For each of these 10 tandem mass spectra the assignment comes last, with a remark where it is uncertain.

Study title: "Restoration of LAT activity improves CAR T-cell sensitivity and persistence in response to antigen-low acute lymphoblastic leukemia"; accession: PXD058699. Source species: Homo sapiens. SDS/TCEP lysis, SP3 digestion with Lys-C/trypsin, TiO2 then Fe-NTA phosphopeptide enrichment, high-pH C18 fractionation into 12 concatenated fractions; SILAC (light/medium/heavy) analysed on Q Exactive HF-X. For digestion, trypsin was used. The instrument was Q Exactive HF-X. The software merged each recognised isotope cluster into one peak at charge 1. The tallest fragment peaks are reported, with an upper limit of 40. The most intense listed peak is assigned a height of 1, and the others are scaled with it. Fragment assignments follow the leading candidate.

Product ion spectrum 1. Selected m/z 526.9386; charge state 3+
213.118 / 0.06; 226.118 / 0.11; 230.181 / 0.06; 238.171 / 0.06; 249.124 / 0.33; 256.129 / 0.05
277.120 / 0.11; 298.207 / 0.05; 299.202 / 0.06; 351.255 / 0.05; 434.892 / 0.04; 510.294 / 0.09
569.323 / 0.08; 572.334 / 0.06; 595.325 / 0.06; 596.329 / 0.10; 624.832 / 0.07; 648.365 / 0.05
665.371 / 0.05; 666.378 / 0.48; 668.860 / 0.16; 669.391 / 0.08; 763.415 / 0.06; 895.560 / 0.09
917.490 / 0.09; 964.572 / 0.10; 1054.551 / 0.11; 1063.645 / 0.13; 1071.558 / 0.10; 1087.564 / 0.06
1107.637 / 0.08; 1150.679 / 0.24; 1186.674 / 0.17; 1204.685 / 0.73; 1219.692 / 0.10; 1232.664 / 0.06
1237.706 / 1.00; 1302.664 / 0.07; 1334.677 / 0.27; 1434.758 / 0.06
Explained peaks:
298.207	y2 +FK[Label:2H(4)]
569.323	y5 +PSS
666.378	y6 +P
895.560	y8 +PK[Label:2H(4)]
624.832	y11 2+ +SVS[Phospho]
1434.758	y13 +VS
648.365	y6-H2O
964.572	y9-H3PO4
1063.645	y10-H3PO4
1150.679	y11-H3PO4
1237.706	y12-H3PO4
226.118	b3-H2O
230.181	internal PK[Label:2H(4)]
Peptide matches:
  GSVSSVS[Phospho]PK[Label:2H(4)]PPSSFK[Label:2H(4)] (firm)
Theoretical neutral mass: 1577.7942 Da; Organism: Homo sapiens; Stretches of unproven order: G1-S2, V3-S4, S5-S7, P8-K9, P11-S13, F14-K15

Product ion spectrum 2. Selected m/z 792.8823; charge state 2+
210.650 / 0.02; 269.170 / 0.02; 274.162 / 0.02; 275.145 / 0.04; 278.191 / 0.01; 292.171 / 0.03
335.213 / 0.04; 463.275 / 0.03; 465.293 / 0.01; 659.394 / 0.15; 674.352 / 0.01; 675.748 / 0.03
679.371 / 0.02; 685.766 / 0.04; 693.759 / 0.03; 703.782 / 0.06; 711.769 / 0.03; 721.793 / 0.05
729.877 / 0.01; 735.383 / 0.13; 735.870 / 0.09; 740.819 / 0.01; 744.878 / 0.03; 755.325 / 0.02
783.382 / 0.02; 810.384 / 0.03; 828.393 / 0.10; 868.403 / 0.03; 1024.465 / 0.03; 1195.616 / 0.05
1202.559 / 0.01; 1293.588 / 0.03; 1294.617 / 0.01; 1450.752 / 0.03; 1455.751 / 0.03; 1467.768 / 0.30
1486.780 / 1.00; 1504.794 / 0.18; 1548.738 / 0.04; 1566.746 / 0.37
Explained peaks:
278.191	y2 +PR[Label:13C(6)]
335.213	y3 +G
463.275	y4 +Q
659.394	y6 +PV
1293.588	y12
292.171	b2 +ER[Label:13C(6)]
1195.616	y12-H3PO4
679.371	y13-H3PO4 2+
274.162	b2-H2O
275.145	b2-NH3
828.393	b8-H3PO4
Peptide matches:
  ER[Label:13C(6)]PSGPES[Phospho]PVQGPR[Label:13C(6)] (fair)
  ER[Label:13C(6)]PS[Phospho]GPESPVQGPR[Label:13C(6)] (speculative)
Positional isomers that this scan does not fully resolve.
Organism: Homo sapiens

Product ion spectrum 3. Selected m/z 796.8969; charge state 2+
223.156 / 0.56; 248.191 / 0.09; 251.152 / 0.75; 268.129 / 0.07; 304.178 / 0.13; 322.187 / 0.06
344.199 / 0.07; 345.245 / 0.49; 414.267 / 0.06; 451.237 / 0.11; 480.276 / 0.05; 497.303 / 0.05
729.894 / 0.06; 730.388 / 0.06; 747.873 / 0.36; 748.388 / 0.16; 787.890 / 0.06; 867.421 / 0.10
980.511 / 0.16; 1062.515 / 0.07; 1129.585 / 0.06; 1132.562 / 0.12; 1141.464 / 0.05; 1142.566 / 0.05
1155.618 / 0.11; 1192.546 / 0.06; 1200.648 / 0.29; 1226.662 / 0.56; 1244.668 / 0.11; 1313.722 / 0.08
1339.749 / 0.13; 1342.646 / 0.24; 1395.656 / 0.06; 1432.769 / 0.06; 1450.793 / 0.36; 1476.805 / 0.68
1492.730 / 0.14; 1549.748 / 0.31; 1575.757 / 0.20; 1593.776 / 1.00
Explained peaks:
248.191	y2 +PK[Label:2H(4)]
345.245	y3 +P
1142.566	y10
1342.646	y12 +AE
251.152	b2 +HL
322.187	b3 +A
451.237	b4 +E
867.421	b8
980.511	b9 +L
414.267	y4-H3PO4
1244.668	y12-H3PO4
304.178	b3-H2O
223.156	a2
787.890	precursor-H2O 2+
Peptide matches:
  HLAESESLLTS[Phospho]PPK[Label:2H(4)] (good)
  HLAESESLLT[Phospho]SPPK[Label:2H(4)] (speculative)
Positional isomers that this scan does not fully resolve.
Theoretical neutral mass: 1591.7797 Da; Organism: Homo sapiens; Stretches of unproven order: H1-L2, S5-L8, T10-S11, P13-K14

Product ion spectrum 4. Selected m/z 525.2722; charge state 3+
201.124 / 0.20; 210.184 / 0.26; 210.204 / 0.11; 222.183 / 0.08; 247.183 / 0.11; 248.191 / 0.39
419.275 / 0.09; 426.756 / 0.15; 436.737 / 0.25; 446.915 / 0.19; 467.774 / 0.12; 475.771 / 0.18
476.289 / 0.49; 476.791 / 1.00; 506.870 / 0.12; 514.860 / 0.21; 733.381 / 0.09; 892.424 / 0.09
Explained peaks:
248.191	y2 +PK[Label:2H(4)]
201.124	b2 +IS
Peptide matches:
  ISLS[Phospho]K[Label:2H(4)]S[Phospho]PTK[Label:2H(4)]TDPK[Label:2H(4)] (speculative)
  ISLSK[Label:2H(4)]S[Phospho]PT[Phospho]K[Label:2H(4)]TDPK[Label:2H(4)] (speculative)
  ISLSK[Label:2H(4)]S[Phospho]PTK[Label:2H(4)]T[Phospho]DPK[Label:2H(4)] (speculative)
Positional isomers that this scan does not fully resolve.

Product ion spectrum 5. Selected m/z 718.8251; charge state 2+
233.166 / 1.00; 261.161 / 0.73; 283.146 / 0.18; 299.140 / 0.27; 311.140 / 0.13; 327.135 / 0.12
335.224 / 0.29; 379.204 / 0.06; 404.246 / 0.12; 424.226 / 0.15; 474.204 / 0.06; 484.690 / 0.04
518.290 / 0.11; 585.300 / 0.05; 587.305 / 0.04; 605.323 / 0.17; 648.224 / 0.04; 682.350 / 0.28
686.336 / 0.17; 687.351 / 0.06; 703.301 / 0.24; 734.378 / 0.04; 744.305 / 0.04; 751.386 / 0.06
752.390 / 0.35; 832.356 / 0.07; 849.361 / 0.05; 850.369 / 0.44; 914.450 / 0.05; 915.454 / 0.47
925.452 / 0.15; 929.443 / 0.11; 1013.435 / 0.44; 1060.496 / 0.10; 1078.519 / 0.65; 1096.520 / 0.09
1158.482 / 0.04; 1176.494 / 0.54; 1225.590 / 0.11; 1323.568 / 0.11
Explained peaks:
335.224	y3 +PSK[Label:2H(4)]
703.301	y6 +SNS[Phospho]
850.369	y7 +F
1013.435	y8 +Y
1176.494	y9 +Y
1323.568	y10 +F
261.161	b2 +IF
424.226	b3 +Y
404.246	y4-H3PO4
518.290	y5-H3PO4
605.323	y6-H3PO4
752.390	y7-H3PO4
832.356	y7-H2O
915.454	y8-H3PO4
1078.519	y9-H3PO4
1158.482	y9-H2O
1225.590	y10-H3PO4
233.166	a2
283.146	internal FY-CO
299.140	internal YY-CO
311.140	internal FY
327.135	internal YY
474.204	internal FYY
Peptide matches:
  IFYYFSNS[Phospho]PSK[Label:2H(4)] (firm)
Theoretical neutral mass: 1435.6363 Da; Organism: Homo sapiens; Stretches of unproven order: S6-S8, P9-K11

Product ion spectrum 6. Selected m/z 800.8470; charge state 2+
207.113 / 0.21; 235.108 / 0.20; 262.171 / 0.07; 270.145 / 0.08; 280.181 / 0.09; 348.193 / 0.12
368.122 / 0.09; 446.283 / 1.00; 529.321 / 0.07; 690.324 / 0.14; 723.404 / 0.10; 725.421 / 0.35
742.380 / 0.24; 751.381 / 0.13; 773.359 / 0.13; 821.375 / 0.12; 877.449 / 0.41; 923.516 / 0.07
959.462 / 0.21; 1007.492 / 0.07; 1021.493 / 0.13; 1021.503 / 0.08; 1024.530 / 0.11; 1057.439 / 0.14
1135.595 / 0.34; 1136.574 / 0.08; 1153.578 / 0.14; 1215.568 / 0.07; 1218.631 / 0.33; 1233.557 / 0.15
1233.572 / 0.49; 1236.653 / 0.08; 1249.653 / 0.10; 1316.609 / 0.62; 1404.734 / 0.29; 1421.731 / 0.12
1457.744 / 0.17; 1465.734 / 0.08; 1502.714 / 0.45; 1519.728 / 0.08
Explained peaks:
446.283	y4
821.375	y7 +GHT[Phospho]
1021.493	y9 +SL
1233.572	y11 +PD
368.122	b3 +S[Phospho]VT
529.321	y5-H3PO4
723.404	y7-H3PO4
923.516	y9-H3PO4
1135.595	y11-H3PO4
1215.568	y11-H2O
1236.653	y12-H3PO4
1316.609	y12-H2O
270.145	b3-H3PO4
1057.439	b10-H3PO4
Peptide matches:
  S[Phospho]VTPDSLGHT[Phospho]PPAR[Label:13C(6)] (fair)
  SVT[Phospho]PDSLGHT[Phospho]PPAR[Label:13C(6)] (speculative)
Positional isomers that this scan does not fully resolve.
Organism: Homo sapiens

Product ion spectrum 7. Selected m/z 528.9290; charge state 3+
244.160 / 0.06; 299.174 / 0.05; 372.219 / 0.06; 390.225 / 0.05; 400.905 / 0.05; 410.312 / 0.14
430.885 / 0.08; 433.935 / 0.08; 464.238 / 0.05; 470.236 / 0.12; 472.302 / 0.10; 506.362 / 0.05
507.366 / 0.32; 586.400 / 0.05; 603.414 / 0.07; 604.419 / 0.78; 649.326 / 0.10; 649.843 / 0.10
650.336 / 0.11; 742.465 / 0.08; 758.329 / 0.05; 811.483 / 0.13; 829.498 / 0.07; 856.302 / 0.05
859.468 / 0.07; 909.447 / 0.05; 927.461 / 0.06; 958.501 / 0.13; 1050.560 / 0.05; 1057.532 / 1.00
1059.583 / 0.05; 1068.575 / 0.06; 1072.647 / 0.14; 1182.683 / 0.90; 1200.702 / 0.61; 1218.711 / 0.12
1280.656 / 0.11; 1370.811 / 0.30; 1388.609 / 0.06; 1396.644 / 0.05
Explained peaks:
410.312	y3 +PR[Label:13C(6)]K[Label:2H(4)]
507.366	y4 +P
604.419	y5 +P
299.174	b3 +AVQ
927.461	y8-H3PO4
464.238	y8-H3PO4 2+
1059.583	y9-H3PO4
1396.644	y11-H2O
Peptide matches:
  AVQEK[Label:2H(4)]S[Phospho]SS[Phospho]PPPR[Label:13C(6)]K[Label:2H(4)] (tentative)
  AVQEK[Label:2H(4)]SS[Phospho]S[Phospho]PPPR[Label:13C(6)]K[Label:2H(4)] (speculative)
  AVQEK[Label:2H(4)]S[Phospho]S[Phospho]SPPPR[Label:13C(6)]K[Label:2H(4)] (speculative)
Positional isomers that this scan does not fully resolve.
Organism: Homo sapiens

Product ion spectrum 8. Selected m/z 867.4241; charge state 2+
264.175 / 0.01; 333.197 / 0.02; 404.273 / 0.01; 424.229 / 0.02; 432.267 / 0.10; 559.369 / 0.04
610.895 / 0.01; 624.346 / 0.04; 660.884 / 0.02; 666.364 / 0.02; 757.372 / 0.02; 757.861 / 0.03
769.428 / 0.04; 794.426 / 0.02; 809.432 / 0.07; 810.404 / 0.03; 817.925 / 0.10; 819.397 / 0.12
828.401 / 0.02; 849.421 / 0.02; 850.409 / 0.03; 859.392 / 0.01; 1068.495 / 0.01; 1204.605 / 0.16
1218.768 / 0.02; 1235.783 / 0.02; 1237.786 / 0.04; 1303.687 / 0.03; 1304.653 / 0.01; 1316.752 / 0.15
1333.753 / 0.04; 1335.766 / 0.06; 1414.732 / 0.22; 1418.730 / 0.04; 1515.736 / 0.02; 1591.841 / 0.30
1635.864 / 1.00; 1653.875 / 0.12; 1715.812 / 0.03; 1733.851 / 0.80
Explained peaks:
666.364	y5
794.426	y6 +Q
1204.605	y10
1303.687	y11 +V
264.175	b2 +R[Label:13C(6)]T
1068.495	b9
424.229	y3-NH3
333.197	b3-H3PO4
432.267	b4-H3PO4
1733.851	precursor
Peptide matches:
  R[Label:13C(6)]TS[Phospho]VPSPEQPQPYR[Label:13C(6)] (good)
  R[Label:13C(6)]T[Phospho]SVPSPEQPQPYR[Label:13C(6)] (speculative)
Positional isomers that this scan does not fully resolve.
Theoretical neutral mass: 1732.8337 Da; Organism: Homo sapiens; Stretches of unproven order: R1-T2, P5-E8, P10-R14

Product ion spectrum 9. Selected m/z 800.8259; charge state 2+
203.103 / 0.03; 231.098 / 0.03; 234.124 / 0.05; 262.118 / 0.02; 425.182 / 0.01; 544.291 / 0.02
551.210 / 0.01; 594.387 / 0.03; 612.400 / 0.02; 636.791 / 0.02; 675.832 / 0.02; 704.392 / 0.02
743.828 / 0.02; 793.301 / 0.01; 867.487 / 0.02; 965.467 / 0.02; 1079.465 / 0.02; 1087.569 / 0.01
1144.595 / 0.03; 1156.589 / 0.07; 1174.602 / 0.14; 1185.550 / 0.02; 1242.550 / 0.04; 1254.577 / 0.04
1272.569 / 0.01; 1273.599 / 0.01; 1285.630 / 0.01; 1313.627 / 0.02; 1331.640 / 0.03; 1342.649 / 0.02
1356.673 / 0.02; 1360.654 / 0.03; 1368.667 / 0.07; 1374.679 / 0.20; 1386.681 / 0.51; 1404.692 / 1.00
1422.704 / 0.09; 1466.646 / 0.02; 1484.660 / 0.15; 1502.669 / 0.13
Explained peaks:
231.098	b2 +TE
612.400	y5-H3PO4
965.467	y8-H3PO4
1185.550	y10-H3PO4
1272.569	y11-H3PO4
636.791	y11-H3PO4 2+
793.301	b8-H3PO4
203.103	a2
Peptide matches:
  TESGYGS[Phospho]ESS[Phospho]LR[Label:13C(6)]R[Label:13C(6)] (speculative)
  TESGYGS[Phospho]ES[Phospho]SLR[Label:13C(6)]R[Label:13C(6)] (speculative)
  TES[Phospho]GYGSESS[Phospho]LR[Label:13C(6)]R[Label:13C(6)] (speculative)
  TES[Phospho]GYGSES[Phospho]SLR[Label:13C(6)]R[Label:13C(6)] (speculative)
Positional isomers that this scan does not fully resolve.

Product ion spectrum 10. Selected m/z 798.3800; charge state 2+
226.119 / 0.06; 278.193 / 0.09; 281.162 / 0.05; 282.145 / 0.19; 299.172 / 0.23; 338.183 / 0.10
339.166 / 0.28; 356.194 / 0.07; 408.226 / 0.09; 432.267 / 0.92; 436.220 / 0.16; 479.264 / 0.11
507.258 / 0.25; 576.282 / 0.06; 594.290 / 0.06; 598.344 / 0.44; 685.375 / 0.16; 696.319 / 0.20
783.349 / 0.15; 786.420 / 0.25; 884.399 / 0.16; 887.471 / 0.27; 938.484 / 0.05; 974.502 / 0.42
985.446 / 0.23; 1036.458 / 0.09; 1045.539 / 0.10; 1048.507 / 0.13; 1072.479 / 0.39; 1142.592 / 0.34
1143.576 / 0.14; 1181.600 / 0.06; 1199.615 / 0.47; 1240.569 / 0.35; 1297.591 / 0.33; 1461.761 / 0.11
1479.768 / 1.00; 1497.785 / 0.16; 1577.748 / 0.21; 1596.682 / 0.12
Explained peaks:
278.193	y2 +PR[Label:13C(6)]
432.267	y4 +PG
696.319	y6 +PS[Phospho]
783.349	y7 +S
884.399	y8 +T
985.446	y9 +T
1072.479	y10 +S
1240.569	y12 +PA
1297.591	y13 +G
299.172	b3 +QGL
356.194	b4 +G
598.344	y6-H3PO4
685.375	y7-H3PO4
786.420	y8-H3PO4
887.471	y9-H3PO4
974.502	y10-H3PO4
1045.539	y11-H3PO4
1142.592	y12-H3PO4
1199.615	y13-H3PO4
281.162	b3-H2O
282.145	b3-NH3
338.183	b4-H2O
339.166	b4-NH3
436.220	b5-NH3
507.258	b6-NH3
594.290	b7-NH3
226.119	internal GPA
Peptide matches:
  QGLGPASTTSPS[Phospho]PGPR[Label:13C(6)] (firm)
Theoretical neutral mass: 1594.7448 Da; Organism: Homo sapiens; Stretches of unproven order: Q1-L3, P5-A6, P11-S12, P13-G14, P15-R16